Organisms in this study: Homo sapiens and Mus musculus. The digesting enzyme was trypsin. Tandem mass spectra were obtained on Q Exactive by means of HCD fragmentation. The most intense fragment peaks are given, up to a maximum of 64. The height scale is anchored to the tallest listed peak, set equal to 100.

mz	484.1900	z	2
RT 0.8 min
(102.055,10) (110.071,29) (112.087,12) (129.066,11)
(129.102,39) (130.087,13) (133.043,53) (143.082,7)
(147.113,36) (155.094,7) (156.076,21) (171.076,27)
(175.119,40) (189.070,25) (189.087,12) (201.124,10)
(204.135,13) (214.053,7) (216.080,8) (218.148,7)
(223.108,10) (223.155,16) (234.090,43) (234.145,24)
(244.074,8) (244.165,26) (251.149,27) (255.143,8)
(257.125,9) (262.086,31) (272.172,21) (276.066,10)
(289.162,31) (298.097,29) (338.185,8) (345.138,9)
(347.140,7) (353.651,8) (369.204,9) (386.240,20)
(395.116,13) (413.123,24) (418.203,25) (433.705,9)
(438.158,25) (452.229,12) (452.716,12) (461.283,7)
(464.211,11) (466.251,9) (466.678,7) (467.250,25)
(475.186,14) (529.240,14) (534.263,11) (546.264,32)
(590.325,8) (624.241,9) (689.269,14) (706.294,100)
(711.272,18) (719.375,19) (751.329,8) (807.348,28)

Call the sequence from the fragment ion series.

A precursor at m/z 484.1900 with charge 2+ means a neutral mass of 966.365 Da.

y series, read from the C-terminus, starting from water plus a proton (19.018):
y1 175.119: +156.101 = R
y2 289.162: +114.043 = N
y3 418.203: +129.041 = E
y4 546.264: +128.061 = Q
y5 706.294: +160.030 = C(+57.02)
y6 807.348: +101.054 = T
Mass difference, last y ion to MH+: 160.02 = C(+57.02)

Answer: the peptide is C(+57.02)TC(+57.02)QENR, with calculated mass 966.365 Da.

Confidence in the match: confident
Ions assigned: 102.055 -> imm. E, 112.087 -> imm. R-17, 133.043 -> a1, 175.119 -> y1, 234.090 -> a2, 244.074 -> b2-18, 262.086 -> b2, 289.162 -> y2, 345.138 -> y5-17^2, 353.651 -> y5^2, 418.203 -> y3, 475.186 -> precursor-18^2, 529.240 -> y4-17, 546.264 -> y4, 689.269 -> y5-17, 706.294 -> y5, 807.348 -> y6